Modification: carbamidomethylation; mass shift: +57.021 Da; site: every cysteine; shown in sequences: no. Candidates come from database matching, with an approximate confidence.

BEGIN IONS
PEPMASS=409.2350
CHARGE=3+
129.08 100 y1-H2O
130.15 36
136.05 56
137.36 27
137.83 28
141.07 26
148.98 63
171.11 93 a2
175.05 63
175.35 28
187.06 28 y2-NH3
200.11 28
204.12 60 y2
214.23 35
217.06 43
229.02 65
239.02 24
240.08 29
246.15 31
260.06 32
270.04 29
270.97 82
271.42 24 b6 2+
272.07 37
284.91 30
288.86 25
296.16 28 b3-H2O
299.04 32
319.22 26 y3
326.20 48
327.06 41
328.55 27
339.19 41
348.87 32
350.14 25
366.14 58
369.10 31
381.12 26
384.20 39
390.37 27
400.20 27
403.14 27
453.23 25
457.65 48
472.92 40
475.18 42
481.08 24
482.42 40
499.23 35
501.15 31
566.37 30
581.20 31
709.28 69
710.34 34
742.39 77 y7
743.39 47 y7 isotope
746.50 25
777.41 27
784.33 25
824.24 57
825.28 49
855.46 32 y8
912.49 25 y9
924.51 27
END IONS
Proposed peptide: VVDGLGRPIDGK
Est. probability: 0.99
Modifications: none
Chemical formula: C53H92N16O17
Theoretical neutral mass: 1224.6826 Da
Share of listed intensity explained: 22%
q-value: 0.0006
Organism: Trichodesmium erythraeum
Order not fixed by the main ion series: V1-D3, R7-I9, G11-K12

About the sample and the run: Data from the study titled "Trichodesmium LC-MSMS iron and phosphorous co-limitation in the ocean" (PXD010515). Taxonomy: Trichodesmium erythraeum IMS101. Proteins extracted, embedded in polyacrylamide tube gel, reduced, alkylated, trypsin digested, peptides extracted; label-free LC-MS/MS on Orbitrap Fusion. Recorded for this sample: strain: IMS101. Protein cleavage by trypsin. Instrument = Orbitrap Fusion. The fragment scans are low resolution (about ±0.5 m/z).